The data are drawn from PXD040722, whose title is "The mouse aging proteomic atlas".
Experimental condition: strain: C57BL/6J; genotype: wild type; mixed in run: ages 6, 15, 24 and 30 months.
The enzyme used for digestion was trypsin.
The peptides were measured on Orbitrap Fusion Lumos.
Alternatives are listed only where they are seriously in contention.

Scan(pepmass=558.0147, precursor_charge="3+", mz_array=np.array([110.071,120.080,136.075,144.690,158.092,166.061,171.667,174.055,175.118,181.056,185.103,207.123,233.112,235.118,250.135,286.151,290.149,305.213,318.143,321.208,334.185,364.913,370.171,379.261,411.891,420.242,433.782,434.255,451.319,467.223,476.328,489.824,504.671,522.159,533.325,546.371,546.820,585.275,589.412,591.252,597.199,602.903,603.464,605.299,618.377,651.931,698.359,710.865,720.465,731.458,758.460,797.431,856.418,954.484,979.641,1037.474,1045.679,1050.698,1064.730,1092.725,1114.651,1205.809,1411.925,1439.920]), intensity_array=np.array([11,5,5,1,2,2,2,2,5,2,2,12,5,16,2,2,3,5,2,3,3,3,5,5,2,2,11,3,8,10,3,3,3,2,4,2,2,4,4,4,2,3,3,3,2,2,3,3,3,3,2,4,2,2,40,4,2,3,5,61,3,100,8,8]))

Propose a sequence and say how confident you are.
[TMTpro]-EK[TMTpro]LILPHVD
Probability: 99%

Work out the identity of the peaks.
mz,ion
110.071,H immonium
207.123,internal PH-CO
233.112,y2
235.118,internal PH
305.213,intact tag
334.185,internal PHV
370.171,y3
433.782,b2++
434.255,b1
467.223,y4
651.931,b6++
720.465,b7++
979.641,b3
1064.730,a4
1092.725,b4
1205.809,b5
1411.925,a7
1439.920,b7